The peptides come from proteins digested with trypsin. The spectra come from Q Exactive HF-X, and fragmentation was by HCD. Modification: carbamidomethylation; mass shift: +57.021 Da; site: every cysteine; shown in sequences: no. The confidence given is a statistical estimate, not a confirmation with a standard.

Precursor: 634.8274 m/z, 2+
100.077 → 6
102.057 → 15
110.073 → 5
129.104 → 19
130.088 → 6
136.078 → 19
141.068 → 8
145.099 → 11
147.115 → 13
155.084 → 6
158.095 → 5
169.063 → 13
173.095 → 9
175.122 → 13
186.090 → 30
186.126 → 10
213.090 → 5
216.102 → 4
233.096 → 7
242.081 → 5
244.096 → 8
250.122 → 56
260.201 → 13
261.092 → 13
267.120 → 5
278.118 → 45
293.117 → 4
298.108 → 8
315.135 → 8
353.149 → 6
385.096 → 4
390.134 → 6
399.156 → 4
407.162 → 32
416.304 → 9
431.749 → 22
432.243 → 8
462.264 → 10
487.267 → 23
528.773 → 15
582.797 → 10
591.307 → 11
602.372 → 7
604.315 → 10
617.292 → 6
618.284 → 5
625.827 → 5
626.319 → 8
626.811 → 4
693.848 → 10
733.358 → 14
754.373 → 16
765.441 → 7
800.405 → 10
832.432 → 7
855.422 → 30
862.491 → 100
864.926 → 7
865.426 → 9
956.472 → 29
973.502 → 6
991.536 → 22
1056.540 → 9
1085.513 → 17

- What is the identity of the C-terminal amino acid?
  That is arginine (R).

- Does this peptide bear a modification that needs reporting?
  No modifications to list.

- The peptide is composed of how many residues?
  It contains 10 residues.

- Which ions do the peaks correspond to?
  175.122  y1 +R
416.304  y3 +KI
602.372  y5 +AD
765.441  y6 +Y
862.491  y7 +P
431.749  y7^2
991.536  y8 +E
278.118  b2 +NY
407.162  b3 +E
158.095  y1-NH3
487.267  y8-H2O^2
261.092  b2-NH3
390.134  b3-NH3
250.122  a2
625.827  p-H2O^2
626.319  p-NH3^2
293.117  int YE
102.057  imm(E)
136.078  imm(Y)

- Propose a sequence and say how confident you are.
  NYEPYADKIR 0.99
Looks chimeric with: ANETTYESDLK/2 at m/z 635.80, with y1 147.115, b2 186.090, y2 260.201, b3 315.135, y4 462.264, y5 591.307, y6 754.373, y7 855.422, y8 956.472, y9 1085.513